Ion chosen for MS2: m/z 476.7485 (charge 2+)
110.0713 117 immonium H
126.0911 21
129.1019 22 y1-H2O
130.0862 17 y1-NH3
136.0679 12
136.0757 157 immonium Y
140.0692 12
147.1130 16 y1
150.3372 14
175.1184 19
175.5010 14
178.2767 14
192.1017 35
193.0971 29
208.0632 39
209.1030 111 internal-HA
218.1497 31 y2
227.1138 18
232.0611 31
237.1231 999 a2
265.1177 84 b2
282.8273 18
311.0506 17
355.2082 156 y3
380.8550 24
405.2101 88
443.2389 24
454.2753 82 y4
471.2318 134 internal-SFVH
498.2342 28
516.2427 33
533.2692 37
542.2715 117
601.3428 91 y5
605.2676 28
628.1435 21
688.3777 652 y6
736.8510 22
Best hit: TYSFVHAK - 99%
PTMs: none; Molecular formula: C45H65N11O12; Calculated monoisotopic mass: 951.4814 Da; Error: +1.1 ppm; Matched intensity: 79%; Backbone bonds with an ion: 6 of 7; Taxon: Homo sapiens; Observed mass: 951.482 Da; Order not shown by the fragments: T1-Y2

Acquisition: Material from Homo sapiens was analysed. The technique used to fragment the peptides was HCD.